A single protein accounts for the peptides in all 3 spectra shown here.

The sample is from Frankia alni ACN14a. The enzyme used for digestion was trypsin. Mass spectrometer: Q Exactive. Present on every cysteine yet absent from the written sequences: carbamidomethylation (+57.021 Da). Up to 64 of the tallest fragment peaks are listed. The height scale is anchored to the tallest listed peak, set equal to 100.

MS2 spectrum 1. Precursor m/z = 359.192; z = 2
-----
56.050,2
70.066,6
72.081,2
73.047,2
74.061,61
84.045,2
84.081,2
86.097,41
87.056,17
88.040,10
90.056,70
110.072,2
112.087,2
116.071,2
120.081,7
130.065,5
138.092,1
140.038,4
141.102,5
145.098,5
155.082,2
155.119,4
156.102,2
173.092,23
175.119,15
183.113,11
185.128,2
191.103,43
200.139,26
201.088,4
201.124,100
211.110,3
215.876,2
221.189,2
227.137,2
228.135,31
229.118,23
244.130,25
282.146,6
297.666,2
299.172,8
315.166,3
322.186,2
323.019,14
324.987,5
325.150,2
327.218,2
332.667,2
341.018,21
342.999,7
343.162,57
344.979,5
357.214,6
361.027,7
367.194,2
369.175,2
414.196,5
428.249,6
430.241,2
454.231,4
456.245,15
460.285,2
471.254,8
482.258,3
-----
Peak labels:
90.056: y1 +A
191.103: y2 +T
229.118: b2 +DL
343.162: b3 +N
456.245: b4 +L
173.092: y2-H2O
244.130: y3-H2O
357.214: y4-H2O
471.254: y5-H2O
211.110: b2-H2O
325.150: b3-H2O
88.040: a1
201.124: a2
315.166: a3
428.249: a4
185.128: internal LA
200.139: internal LN-CO
228.135: internal LN
299.172: internal NLA
74.061: imm T
86.097: imm L/I
87.056: imm N
Ranking: {"DLNLATA": "98%"}

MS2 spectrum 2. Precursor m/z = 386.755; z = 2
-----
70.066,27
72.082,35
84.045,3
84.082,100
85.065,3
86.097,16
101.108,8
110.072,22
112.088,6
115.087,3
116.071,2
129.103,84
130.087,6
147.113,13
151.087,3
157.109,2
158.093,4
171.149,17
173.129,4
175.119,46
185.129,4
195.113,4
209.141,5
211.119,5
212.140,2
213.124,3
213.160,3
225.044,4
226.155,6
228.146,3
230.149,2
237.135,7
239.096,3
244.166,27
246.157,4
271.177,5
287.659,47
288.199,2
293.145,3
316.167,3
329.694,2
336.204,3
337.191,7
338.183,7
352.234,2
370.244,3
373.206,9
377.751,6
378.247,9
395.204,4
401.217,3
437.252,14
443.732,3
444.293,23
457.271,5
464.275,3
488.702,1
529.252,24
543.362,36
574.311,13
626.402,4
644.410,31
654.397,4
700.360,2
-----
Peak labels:
175.119: y1 +R
444.293: y4 +GVI
543.362: y5 +V
644.410: y6 +T
230.149: b2 +KT
157.109: y1-H2O
158.093: y1-NH3
271.177: y2-NH3
370.244: y3-NH3
626.402: y6-H2O
212.140: b2-H2O
213.124: b2-NH3
101.108: a1
377.751: precursor-H2O²⁺
72.082: imm V
84.082: imm K-NH3
86.097: imm L/I
112.088: imm R-NH3
Ranking: {"KTVGVIR": "99%"}

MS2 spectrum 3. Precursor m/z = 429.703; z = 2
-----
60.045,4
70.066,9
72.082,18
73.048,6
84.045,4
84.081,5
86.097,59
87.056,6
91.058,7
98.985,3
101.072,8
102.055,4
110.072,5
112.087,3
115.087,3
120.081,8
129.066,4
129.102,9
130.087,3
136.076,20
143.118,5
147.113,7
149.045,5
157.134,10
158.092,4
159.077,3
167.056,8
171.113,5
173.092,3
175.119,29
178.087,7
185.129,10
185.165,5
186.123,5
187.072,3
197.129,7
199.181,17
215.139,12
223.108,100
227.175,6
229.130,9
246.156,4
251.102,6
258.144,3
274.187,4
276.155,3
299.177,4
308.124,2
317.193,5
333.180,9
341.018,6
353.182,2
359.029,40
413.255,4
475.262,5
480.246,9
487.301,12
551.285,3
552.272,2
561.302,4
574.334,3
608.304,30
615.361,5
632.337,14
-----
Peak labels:
147.113: y1 +K
276.155: y2 +E
333.180: y3 +G
480.246: y4 +F
551.285: y5 +A
608.304: y6 +G
251.102: b2 +SY
308.124: b3 +G
129.102: y1-H2O
130.087: y1-NH3
258.144: y2-H2O
60.045: a1
223.108: a2
84.045: imm E-H2O
84.081: imm K-NH3
102.055: imm E
120.081: imm F
136.076: imm Y
Ranking: {"SYGAFGEK": "99%"}

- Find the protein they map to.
  thioredoxin-dependent peroxiredoxin (FRAAL1523, Q0RQJ5).

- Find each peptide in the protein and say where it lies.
  SYGAFGEK (108-115), KTVGVIR (121-127), DLNLATA (157-163).

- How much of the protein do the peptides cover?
  They account for 22 of the protein's 163 residues (13%).